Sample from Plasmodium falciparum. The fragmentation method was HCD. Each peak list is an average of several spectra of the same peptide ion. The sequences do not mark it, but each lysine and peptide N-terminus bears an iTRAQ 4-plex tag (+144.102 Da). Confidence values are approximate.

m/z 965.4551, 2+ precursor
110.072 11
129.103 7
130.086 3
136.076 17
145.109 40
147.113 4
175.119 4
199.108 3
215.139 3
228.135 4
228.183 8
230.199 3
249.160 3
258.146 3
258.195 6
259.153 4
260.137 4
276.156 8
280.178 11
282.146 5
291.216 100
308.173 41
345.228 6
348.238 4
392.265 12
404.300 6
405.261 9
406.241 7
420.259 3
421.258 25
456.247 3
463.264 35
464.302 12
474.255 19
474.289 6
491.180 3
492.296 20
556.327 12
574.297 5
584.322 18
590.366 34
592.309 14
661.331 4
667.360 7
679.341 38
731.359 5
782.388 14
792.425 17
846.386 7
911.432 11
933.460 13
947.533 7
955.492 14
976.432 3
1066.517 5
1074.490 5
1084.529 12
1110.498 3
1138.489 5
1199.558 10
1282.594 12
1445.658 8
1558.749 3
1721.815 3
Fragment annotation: 136.076 -> imm(Y), 145.109 -> tag ion, 280.178 -> a1, 291.216 -> y1, 308.173 -> b1, 406.241 -> y2, 421.258 -> b2, 463.264 -> y3, 556.327 -> a3, 574.297 -> y4-H2O, 584.322 -> b3, 592.309 -> y4, 661.331 -> y5-H2O, 667.360 -> b4-CH4SO, 679.341 -> y5, 731.359 -> b4, 782.388 -> b5-CH4SO, 792.425 -> y6, 846.386 -> b5, 911.432 -> b6-CH4SO, 933.460 -> precursor-CH4SO^2, 955.492 -> y7, 1066.517 -> y8-H2O, 1074.490 -> b7-CH4SO, 1084.529 -> y8, 1110.498 -> a7, 1138.489 -> b7, 1199.558 -> y9, 1282.594 -> y10-CH4SO, 1445.658 -> y11-CH4SO, 1558.749 -> y12-CH4SO
Best candidate: YLYM(+15.99)DEYLSEGDK [high]
Mods: oxidation on M4 | Molecular formula: C81[13C]6H128N16[15N]2O29S | Calculated monoisotopic mass: 1928.8957 Da | Backbone bonds with an ion: 12 of 12 | Protein match: High molecular weight rhoptry protein 2 (RhopH2, C0H571) | Position in protein: 52-64 | Order not fixed by the main ion series: none